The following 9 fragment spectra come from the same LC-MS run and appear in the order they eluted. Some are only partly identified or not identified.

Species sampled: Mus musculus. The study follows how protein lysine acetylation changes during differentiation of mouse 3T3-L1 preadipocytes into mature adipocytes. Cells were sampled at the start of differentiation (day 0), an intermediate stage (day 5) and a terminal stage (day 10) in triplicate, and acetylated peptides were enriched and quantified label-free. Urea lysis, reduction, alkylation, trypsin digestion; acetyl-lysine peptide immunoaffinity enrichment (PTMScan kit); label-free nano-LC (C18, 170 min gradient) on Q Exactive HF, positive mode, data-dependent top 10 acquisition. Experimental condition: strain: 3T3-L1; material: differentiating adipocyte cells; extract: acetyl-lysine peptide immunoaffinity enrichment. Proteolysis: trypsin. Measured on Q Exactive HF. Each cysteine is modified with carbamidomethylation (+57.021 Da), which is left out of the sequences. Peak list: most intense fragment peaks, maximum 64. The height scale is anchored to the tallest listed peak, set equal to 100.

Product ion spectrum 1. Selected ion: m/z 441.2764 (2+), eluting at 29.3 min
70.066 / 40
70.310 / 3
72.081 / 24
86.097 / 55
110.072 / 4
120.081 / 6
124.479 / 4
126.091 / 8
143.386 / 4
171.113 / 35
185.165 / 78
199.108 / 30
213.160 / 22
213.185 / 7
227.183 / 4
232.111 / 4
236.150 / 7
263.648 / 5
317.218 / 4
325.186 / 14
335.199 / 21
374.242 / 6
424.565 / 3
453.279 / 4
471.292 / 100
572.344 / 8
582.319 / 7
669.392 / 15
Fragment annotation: y2 (317.22), y3 (374.24), y4 (471.29), y4(2+) (236.15), y5 (572.34), y6 (669.39), y6(2+) (335.20), b2 (213.16), y4-H2O (453.28), a2 (185.17), int. PT-CO (171.11), int. PT (199.11), int. PGK(+42.01) (325.19), Imm-P (70.07), Imm-V (72.08), Imm-L/I (86.10), Imm-K(ac)-NH3 (126.09)
Match: VIPTPGK(+42.01)K
Confidence: 55%
Other contenders: VIPTPGKK(+42.01) [30%]; something unlisted [15%]
These differ only in where the modification sits.

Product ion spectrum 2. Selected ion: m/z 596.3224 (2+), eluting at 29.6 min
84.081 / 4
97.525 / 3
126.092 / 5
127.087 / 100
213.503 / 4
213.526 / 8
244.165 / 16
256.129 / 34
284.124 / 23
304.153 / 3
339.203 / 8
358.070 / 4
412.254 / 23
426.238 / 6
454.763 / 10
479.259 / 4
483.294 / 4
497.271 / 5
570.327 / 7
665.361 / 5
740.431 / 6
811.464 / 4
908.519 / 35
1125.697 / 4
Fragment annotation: none made
Match: not identified

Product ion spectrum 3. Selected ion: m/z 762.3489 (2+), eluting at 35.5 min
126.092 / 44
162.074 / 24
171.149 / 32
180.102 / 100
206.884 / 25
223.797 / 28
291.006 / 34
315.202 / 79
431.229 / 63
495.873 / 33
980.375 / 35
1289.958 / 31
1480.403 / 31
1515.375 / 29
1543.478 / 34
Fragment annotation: y3 (315.20), y8 (980.38), b3 (431.23), Imm-K(ac)-NH3 (126.09)
Match: LM(+15.99)K(+42.01)ICM(+15.99)NEDPAK
Confidence: 85%
Other contenders: something unlisted [15%]
Modified residues: oxidation on M2, acetylation on K3 and oxidation on M6 | Mass error: +0.2 ppm | Species: Mus musculus | Residues the ladder does not order: L1-K3, C5-D9, P10-K12

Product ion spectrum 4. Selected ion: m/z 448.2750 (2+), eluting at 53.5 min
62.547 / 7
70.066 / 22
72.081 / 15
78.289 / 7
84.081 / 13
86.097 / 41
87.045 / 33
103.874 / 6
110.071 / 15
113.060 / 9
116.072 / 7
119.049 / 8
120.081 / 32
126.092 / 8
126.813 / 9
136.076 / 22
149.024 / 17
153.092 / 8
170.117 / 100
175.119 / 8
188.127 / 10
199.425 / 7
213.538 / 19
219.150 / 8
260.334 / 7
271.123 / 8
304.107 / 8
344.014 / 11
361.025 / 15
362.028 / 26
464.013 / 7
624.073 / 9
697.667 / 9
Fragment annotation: none made
Match: no peptide assigned

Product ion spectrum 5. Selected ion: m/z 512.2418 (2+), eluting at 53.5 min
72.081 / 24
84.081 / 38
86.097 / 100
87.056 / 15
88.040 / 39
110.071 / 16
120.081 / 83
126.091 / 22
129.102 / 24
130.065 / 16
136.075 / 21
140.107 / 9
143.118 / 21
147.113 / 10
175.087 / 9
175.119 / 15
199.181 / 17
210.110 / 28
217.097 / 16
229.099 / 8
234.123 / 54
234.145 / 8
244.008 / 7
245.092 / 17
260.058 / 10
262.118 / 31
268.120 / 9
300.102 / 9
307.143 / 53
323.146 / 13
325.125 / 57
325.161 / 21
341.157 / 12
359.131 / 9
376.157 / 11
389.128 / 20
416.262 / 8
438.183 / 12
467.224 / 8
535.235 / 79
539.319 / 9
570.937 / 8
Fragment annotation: y1 (147.11), y2 (307.14), y3 (438.18), y4 (535.24), y4(2+) (268.12), b2 (262.12), b3 (376.16), y1-H2O (129.10), b2-NH3 (245.09), b3-NH3 (359.13), a1 (87.06), a2 (234.12), int. PM (229.10), int. PMC (389.13), Imm-K-NH3 (84.08), Imm-L/I (86.10), Imm-F (120.08)
Match: NFNLPMCK
Confidence: 85%
Other contenders: something unlisted [15%]
Modified residues: only the fixed ones | Mass error: +1.3 ppm | Species: Mus musculus | Residues the ladder does not order: N1-F2

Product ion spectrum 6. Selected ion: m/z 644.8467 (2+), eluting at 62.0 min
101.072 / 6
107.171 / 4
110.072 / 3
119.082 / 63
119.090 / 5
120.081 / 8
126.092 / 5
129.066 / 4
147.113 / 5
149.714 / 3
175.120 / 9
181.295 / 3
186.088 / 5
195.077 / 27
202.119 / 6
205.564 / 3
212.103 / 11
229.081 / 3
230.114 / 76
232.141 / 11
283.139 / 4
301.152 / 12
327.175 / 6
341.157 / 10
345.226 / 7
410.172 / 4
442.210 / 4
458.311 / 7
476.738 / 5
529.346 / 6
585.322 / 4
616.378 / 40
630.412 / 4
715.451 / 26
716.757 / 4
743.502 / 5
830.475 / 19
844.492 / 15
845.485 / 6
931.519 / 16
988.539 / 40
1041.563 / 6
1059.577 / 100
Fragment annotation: none made
Match: unknown

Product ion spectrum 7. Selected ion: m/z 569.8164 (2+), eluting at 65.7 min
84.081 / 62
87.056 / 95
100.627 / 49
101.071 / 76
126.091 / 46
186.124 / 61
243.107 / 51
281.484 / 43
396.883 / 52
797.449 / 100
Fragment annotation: none made
Match: unidentified

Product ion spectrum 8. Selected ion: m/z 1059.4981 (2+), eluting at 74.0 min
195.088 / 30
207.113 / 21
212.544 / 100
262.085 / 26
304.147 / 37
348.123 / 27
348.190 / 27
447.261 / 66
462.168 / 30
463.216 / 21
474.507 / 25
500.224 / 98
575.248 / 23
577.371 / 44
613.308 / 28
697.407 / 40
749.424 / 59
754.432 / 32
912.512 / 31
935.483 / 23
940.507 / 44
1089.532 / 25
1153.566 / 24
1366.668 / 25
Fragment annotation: y4 (577.37), y6 (749.42), y8 (935.48), y10 (1153.57), b5 (575.25), y12-CH4SO (1366.67)
Match: LNM(+15.99)EAINYM(+15.99)AADGDFK(+42.01)IK
Confidence: 70%
Other contenders: LNM(+15.99)EAINYM(+15.99)AADGDFKIK(+42.01) [20%]
These differ only in where the modification sits.
Species: Mus musculus

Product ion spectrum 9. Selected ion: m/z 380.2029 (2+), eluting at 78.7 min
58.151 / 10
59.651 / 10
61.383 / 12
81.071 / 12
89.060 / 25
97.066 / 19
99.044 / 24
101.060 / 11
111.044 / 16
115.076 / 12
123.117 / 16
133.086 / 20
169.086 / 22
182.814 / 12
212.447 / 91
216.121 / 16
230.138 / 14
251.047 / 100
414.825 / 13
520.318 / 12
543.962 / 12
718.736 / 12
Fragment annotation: none made
Match: unidentified